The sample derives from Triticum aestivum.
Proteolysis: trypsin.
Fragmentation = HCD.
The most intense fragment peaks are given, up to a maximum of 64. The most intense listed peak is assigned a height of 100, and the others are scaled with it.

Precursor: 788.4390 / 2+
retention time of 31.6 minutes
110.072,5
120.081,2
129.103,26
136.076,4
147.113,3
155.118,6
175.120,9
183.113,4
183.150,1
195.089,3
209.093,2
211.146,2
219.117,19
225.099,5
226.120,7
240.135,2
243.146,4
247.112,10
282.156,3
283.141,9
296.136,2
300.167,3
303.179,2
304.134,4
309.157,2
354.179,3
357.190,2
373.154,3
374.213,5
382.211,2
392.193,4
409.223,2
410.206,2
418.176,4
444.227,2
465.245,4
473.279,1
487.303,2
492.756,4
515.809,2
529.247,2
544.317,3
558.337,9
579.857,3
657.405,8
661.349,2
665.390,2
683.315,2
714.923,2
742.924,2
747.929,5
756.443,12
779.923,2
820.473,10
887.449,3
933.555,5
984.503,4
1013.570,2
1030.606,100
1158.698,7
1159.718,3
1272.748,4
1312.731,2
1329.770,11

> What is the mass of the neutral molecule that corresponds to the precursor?
The neutral mass is 1574.863 Da, from (m/z − 1.00728) × 2.

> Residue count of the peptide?
It contains 14 residues.

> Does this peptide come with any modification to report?
Yes, the peptide carries oxidation on M1.

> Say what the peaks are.
  175.120 y1
  303.179 y2
  374.213 y3
  487.303 y4
  558.337 y5
  657.405 y6
  820.473 y7
  933.555 y8
  1030.606 y9
  515.809 y9^2
  1158.698 y10
  579.857 y10^2
  1272.748 y11
  1329.770 y12
  665.390 y12^2
  714.923 y13^2
  247.112 b2
  304.134 b3
  418.176 b4
  357.190 y3-NH3
  1312.731 y12-NH3
  183.113 b2-CH4SO
  240.135 b3-CH4SO
  354.179 b4-CH4SO
  529.247 b5-NH3
  219.117 a2
  756.443 prec-CH4SO^2
  779.923 prec-NH3^2
  183.150 PL-CO internal
  211.146 PL internal
  243.146 NK internal
  300.167 GNK internal
  473.279 PLYV internal
  544.317 PLYVA internal
  136.076 immonium Y

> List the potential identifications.
#1 M(+15.99)VGNKPLYVALAQR, 99%